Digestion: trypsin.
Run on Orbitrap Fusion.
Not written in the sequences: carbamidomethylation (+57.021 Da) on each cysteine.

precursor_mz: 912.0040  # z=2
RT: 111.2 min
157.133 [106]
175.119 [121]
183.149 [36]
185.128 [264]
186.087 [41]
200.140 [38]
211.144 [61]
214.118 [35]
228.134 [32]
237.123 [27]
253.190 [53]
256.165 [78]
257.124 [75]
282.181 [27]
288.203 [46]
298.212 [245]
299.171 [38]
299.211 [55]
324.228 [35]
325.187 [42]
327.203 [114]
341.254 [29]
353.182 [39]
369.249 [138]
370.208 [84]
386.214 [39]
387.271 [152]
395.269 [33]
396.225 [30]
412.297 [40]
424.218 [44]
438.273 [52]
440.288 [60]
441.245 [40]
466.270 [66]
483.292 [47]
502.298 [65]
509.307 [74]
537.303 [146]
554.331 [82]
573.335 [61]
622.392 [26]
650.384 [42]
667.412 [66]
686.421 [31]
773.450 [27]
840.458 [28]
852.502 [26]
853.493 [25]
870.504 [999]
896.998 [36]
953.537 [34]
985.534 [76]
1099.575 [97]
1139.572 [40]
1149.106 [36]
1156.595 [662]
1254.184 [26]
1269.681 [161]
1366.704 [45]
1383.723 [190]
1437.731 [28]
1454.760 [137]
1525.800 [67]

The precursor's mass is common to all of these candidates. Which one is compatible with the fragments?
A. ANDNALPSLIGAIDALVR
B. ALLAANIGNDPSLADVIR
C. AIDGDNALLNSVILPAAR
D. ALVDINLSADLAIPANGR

B; ALLAANIGNDPSLADVIR. Matched fragment ions of the b and y series: 5 for A, 21 for B, 2 for C and 2 for D.

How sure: 0.99
Ion assignments: 175.12 y1 | 288.20 y2 | 387.27 y3 | 502.30 y4 | 573.34 y5 | 686.42 y6 | 773.45 y7 | 870.50 y8 | 985.53 y9 | 1099.58 y10 | 1156.60 y11 | 1269.68 y12 | 1383.72 y13 | 1454.76 y14 | 1525.80 y15 | 185.13 b2 | 298.21 b3 | 369.25 b4 | 440.29 b5 | 554.33 b6 | 667.41 b7 | 1139.57 y11-NH3 | 1366.70 y13-NH3 | 1437.73 y14-NH3 | 537.30 b6-NH3 | 650.38 b7-NH3 | 157.13 a2 | 341.25 a4 | 186.09 internal-AN | 200.14 internal-NI-CO | 228.13 internal-NI | 256.17 internal-LAA | 257.12 internal-AAN | 299.17 internal-ANI | 370.21 internal-LAAN